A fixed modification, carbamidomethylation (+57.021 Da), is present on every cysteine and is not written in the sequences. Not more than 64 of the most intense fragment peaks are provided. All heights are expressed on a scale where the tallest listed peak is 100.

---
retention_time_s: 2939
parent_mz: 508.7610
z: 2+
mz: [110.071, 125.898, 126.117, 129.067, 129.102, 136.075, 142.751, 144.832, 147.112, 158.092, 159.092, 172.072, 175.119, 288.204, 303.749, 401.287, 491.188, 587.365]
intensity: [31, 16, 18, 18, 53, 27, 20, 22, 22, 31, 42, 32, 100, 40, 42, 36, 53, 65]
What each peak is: 175.119 is y1+, 288.204 is y2+, 401.287 is y3+, 587.365 is y4+, 172.072 is b2+, 158.092 is y1-NH3+, 159.092 is imm. W
Leading candidate: GNEEWLIR, probability 99%
Chemical formula: C45H69N13O14
Monoisotopic mass: 1015.5087 Da
Precursor error: -1.2 ppm
Order not fixed by the main ion series: G1-N2

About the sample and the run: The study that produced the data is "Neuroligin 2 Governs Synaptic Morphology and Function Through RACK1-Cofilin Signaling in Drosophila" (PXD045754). Material from Drosophila melanogaster was analysed. The study asks how Drosophila Neuroligin 2 (DNlg2) controls F-actin assembly at the neuromuscular junction. Mass spectrometry was used to find DNlg2-interacting proteins. One experiment used GFP-Trap pull-down of EGFP-tagged DNlg2 against a GFP-only control. The other used GST pull-downs of the extracellular and intracellular DNlg2 fragments incubated with adult fly head lysate. Conditions of this sample: extract: affinity pull-down. The protease here was trypsin. The mass spectrometer used was Q Exactive, with HCD as the fragmentation method.